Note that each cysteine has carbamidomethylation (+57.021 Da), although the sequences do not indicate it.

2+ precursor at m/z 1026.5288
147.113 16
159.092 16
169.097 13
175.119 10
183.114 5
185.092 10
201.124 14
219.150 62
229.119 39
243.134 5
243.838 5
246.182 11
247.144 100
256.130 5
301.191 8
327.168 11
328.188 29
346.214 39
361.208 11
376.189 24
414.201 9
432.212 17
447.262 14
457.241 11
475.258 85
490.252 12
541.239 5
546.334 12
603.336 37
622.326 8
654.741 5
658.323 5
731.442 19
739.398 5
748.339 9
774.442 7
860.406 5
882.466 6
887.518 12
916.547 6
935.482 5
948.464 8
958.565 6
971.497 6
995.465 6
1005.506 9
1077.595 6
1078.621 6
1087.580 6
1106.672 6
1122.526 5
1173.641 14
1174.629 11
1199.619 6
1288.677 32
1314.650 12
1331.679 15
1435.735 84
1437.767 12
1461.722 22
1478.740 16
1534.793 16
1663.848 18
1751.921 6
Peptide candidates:
1. VFVEVFDEEALK[+43.0058]LEDVK - 0.90
Calculated mass: 2051.0463 Da; Backbone bonds with an ion: 13 of 16; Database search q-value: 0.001; Source protein: GMP synthase [glutamine-hydrolyzing] (guaA, A0A330GKB4); Position in protein: 314-330; Precursor neutral mass: 2051.043 Da
Ion assignments:
y1	147.113
internal-VE-CO	201.124
a2	219.150
internal-VE	229.119
internal-LE	243.134
y2	246.182
b2	247.144
internal-VEV	328.188
b3	346.214
y3	361.208
internal-FVE	376.189
a4	447.262
b4-H2O	457.241
b4	475.258
y4	490.252
y5	603.336
y6	774.442
y7	887.518
y8	958.565
y10-NH3	1199.619
y11-NH3	1314.650
y11	1331.679
y12-NH3	1461.722
y12	1478.740

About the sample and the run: Species: Enterobacter cloacae. Sample conditions: strain: ATCC 23355; material: cell lysate; extract: streptavidin enrichment of click-labelled proteins. Digestion was done with trypsin. For these measurements the instrument was Q Exactive Plus. Processing: isotope clusters collapsed and converted to charge 1; other peaks left as measured.